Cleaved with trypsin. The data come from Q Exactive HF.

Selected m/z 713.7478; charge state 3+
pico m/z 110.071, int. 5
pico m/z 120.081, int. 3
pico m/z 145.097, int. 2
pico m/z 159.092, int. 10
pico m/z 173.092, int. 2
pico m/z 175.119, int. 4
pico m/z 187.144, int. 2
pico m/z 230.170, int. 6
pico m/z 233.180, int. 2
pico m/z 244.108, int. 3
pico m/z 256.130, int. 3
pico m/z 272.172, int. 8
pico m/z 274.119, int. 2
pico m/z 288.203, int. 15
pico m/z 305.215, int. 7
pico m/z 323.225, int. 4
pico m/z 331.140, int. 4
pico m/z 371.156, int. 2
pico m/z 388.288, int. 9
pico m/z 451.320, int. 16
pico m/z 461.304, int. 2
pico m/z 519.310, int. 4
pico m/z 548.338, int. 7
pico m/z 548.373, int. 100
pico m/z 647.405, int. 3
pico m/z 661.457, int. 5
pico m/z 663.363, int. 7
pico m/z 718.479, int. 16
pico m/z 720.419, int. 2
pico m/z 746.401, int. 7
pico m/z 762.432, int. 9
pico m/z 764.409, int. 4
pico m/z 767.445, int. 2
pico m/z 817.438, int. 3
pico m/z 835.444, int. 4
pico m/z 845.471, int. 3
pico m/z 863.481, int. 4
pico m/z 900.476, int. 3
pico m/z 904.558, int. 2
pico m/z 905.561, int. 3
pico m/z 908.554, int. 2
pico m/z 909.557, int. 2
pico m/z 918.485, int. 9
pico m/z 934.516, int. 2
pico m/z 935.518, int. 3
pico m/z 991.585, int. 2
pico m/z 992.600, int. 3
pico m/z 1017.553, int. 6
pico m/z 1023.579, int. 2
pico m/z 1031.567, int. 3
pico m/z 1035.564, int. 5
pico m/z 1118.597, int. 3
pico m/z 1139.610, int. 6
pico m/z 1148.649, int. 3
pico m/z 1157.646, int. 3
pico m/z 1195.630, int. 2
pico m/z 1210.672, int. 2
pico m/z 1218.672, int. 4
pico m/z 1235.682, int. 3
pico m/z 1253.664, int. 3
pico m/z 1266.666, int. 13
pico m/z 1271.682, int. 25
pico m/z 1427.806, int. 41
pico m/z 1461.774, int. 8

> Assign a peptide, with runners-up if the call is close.
VDK[TMTpro]DTATLSWGLPK[TMTpro]
Conf.: confident, 99%

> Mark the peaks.
y2+ = 548.37 | y4+ = 718.48 | y1+ = 451.32 | immonium W = 159.09 | b4+ = 762.43 | internal-DK[TMTpro]D = 663.36 | whole tag = 305.22 | internal-DK[TMTpro] = 548.34 | b7-H2O+ = 1017.55 | y3+ = 661.46 | b7+ = 1035.56 | b5+ = 863.48 | internal-DK[TMTpro]DT = 764.41 | internal-SWG = 331.14 | b9+ = 1235.68 | b8+ = 1148.65 | b3+ = 647.41 | b5-H2O+ = 845.47 | b6+ 13C = 935.52 | internal-WG = 244.11 | b6+ = 934.52 | internal-SW = 274.12 | internal-TA = 173.09 | internal-K[TMTpro]DTA = 720.42 | y5+ = 904.56 | y6+ = 991.59 | internal-TA-CO = 145.10

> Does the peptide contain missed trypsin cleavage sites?
1 (after K3).